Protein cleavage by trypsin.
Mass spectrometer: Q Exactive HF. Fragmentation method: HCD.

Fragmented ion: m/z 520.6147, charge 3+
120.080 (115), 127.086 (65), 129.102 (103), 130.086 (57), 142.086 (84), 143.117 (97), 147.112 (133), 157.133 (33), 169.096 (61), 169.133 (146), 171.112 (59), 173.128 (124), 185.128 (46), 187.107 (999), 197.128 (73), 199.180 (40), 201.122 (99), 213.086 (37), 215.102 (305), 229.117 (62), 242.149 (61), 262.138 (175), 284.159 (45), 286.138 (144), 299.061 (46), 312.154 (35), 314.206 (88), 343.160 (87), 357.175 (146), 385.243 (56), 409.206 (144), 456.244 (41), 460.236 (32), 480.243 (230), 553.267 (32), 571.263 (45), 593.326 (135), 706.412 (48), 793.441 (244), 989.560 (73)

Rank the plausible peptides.
DVAGIDPVSLIAFDK [99%]

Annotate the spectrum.
120.080 imm. F, 129.102 y1-H2O, 130.086 y1-NH3, 143.117 internal-VA-CO, 147.112 y1, 157.133 internal-IA-CO, 169.133 internal-PV-CO, 171.112 internal-VA, 173.128 internal-SL-CO, 185.128 internal-IA, 187.107 a2, 197.128 internal-PV, 201.122 internal-SL, 213.086 internal-DP, 215.102 b2, 229.117 internal-ID, 242.149 internal-AGI, 262.138 y2, 284.159 internal-PVS, 286.138 b3, 312.154 internal-DPV, 314.206 internal-SLI, 343.160 b4, 357.175 internal-AGID, 385.243 internal-SLIA, 409.206 y3, 456.244 b5, 480.243 y4, 593.326 y5, 706.412 y6, 793.441 y7, 989.560 y9

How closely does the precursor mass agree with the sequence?
Since the calculated m/z is 520.6154, the error works out to -1.3 ppm.